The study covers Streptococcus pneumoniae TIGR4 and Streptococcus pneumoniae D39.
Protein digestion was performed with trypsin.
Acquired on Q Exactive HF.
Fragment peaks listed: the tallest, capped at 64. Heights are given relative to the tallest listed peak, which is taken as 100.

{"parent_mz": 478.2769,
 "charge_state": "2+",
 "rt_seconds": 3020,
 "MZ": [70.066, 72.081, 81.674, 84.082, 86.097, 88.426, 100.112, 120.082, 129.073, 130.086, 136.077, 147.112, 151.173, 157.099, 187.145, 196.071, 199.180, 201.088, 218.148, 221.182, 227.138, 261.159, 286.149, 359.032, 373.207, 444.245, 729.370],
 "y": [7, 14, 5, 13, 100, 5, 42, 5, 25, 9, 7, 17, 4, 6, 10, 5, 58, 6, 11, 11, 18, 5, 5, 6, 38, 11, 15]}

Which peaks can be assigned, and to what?
immonium L/I: 86.097
a2: 199.180
y3: 373.207
y1: 147.112
y7: 729.370
immonium V: 72.081
immonium K-NH3: 84.082
y4: 444.245
y1-NH3: 130.086
immonium P: 70.066
int. EA: 201.088
int. GV: 157.099

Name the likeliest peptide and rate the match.
LLGVEAPEK
P(correct): 0.98

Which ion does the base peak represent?
That peak, m/z 86.097, is immonium L/I: the immonium ion of leucine or isoleucine.

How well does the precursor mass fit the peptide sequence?
Calculated m/z: 478.2766; error: +0.7 ppm.